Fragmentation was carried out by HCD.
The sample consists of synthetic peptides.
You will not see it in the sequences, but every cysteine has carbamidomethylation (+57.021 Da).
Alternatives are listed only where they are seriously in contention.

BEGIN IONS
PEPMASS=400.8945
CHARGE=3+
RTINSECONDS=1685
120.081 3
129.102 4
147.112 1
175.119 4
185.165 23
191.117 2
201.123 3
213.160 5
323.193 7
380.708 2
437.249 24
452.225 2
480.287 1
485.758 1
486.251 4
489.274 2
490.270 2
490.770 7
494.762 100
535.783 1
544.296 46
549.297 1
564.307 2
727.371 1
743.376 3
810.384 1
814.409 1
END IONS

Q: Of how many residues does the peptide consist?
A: Number of residues: 10.

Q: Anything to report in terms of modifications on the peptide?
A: Negative.

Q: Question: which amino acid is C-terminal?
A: The residue is arginine (R).

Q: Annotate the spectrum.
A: 175.12 [y1], 185.17 [a2], 201.12 [int(LS)], 213.16 [b2], 323.19 [y5(2+)], 380.71 [y6(2+)], 437.25 [y7(2+)], 485.76 [y8-H2O(2+)], 486.25 [y8-NH3(2+)], 489.27 [y4], 494.76 [y8(2+)], 535.78 [y9-NH3(2+)], 544.30 [y9(2+)], 743.38 [y6-NH3]

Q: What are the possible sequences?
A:
  LVDLDRNLSR	99%

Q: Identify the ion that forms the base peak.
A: The peak at m/z 494.762 is assigned to y8(2+), which represents the last 8 residues (DLDRNLSR), charge 2+.

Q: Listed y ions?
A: y1, y4, y5, y6, y7, y8 and y9.

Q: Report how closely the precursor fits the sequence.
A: The theoretical m/z is 400.8947, which gives an error of -0.5 ppm.

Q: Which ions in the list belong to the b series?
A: b2.